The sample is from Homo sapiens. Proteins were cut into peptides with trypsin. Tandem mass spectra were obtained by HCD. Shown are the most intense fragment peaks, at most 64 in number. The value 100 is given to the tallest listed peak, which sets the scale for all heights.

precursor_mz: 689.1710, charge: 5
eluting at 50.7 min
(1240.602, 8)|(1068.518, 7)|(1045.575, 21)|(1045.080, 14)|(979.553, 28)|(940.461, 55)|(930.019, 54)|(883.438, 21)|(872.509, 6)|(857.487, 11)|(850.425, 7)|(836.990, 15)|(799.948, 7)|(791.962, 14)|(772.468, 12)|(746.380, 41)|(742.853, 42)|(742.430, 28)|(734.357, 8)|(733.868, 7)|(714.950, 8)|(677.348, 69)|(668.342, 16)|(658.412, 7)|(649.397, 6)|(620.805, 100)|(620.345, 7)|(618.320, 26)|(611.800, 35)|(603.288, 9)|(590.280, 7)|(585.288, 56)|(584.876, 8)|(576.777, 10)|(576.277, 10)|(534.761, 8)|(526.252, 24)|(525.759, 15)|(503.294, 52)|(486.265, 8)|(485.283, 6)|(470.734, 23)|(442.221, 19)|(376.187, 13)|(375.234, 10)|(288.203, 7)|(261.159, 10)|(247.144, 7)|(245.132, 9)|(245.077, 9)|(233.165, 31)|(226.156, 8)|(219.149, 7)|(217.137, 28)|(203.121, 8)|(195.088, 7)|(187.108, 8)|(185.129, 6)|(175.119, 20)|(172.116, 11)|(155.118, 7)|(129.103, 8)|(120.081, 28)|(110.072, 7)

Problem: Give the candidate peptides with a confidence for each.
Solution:
* FIDPKKIKVFVLDEADVMIATQGHQDQSIR | 0.99

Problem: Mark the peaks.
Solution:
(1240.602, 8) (y11+)|(1068.518, 7) (y9+)|(1045.575, 21) (b18++ isotope)|(1045.080, 14) (b18++)|(979.553, 28) (b17++)|(940.461, 55) (y8+)|(930.019, 54) (b16++)|(883.438, 21) (y7+)|(872.509, 6) (b15++)|(857.487, 11) (unassigned)|(850.425, 7) (unassigned)|(836.990, 15) (b14++)|(799.948, 7) (unassigned)|(791.962, 14) (unassigned)|(772.468, 12) (b13++)|(746.380, 41) (y6+)|(742.853, 42) (unassigned)|(742.430, 28) (unassigned)|(734.357, 8) (y13-NH3++)|(733.868, 7) (y13-H2O++)|(714.950, 8) (b12++)|(677.348, 69) (y12++)|(668.342, 16) (y12-H2O++)|(658.412, 7) (b11++)|(649.397, 6) (unassigned)|(620.805, 100) (y11++)|(620.345, 7) (b16+++)|(618.320, 26) (y5+)|(611.800, 35) (y11-H2O++)|(603.288, 9) (unassigned)|(590.280, 7) (unassigned)|(585.288, 56) (y10++)|(584.876, 8) (unassigned)|(576.777, 10) (y10-NH3++)|(576.277, 10) (y10-H2O++)|(534.761, 8) (y9++)|(526.252, 24) (y9-NH3++)|(525.759, 15) (y9-H2O++)|(503.294, 52) (y4+)|(486.265, 8) (y4-NH3+)|(485.283, 6) (y4-H2O+)|(470.734, 23) (y8++)|(442.221, 19) (y7++)|(376.187, 13) (b3+)|(375.234, 10) (y3+)|(288.203, 7) (y2+)|(261.159, 10) (b2+)|(247.144, 7) (internal-VF)|(245.132, 9) (internal-MI)|(245.077, 9) (internal-DE)|(233.165, 31) (a2+)|(226.156, 8) (internal-PK)|(219.149, 7) (internal-VF-CO)|(217.137, 28) (internal-MI-CO)|(203.121, 8) (unassigned)|(195.088, 7) (internal-GH)|(187.108, 8) (unassigned)|(185.129, 6) (internal-IA)|(175.119, 20) (y1+)|(172.116, 11) (unassigned)|(155.118, 7) (unassigned)|(129.103, 8) (unassigned)|(120.081, 28) (immonium F)|(110.072, 7) (immonium H)

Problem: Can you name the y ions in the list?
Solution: y1, y2, y3, y4, y5, y6, y7, y8, y9, y10, y11 and y12.

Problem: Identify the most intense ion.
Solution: The ion at m/z 620.805 is y11++, corresponding to the last 11 residues (ATQGHQDQSIR), charge 2+.

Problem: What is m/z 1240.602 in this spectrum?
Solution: The signal at m/z 1240.602 corresponds to y11+, namely the last 11 residues (ATQGHQDQSIR), charge 1+.